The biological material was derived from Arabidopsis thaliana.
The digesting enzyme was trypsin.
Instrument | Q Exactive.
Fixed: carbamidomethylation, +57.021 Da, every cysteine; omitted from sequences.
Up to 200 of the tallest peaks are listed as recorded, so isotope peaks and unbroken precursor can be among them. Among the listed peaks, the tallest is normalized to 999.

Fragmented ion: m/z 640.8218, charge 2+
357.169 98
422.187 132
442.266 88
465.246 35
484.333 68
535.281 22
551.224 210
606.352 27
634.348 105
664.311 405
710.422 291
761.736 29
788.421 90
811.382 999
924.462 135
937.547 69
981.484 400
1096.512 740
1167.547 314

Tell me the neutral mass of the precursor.
First m/z − 1.00728, then × 2: 1279.629 Da.

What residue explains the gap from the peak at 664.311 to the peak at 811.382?
Gap 147.071: phenylalanine (F), residue mass 147.068.

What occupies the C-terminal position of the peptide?
R (arginine).

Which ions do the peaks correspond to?
- 422.187: y3+ +SCR
- 551.224: y4+ +E
- 664.311: y5+ +L
- 811.382: y6+ +F
- 924.462: y7+ +L
- 981.484: y8+ +G
- 1096.512: y9+ +D
- 1167.547: y10+ +A

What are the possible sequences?
LADGLFLESCR (prob. 99%)
Apparently also in the isolation window: HHLFVPGPVNIPEPVIR, 3+, precursor 641.04. Ions: b4+ 535.281, b5+ 634.348, y6+ 710.422, b7+ 788.421, y8+ 937.547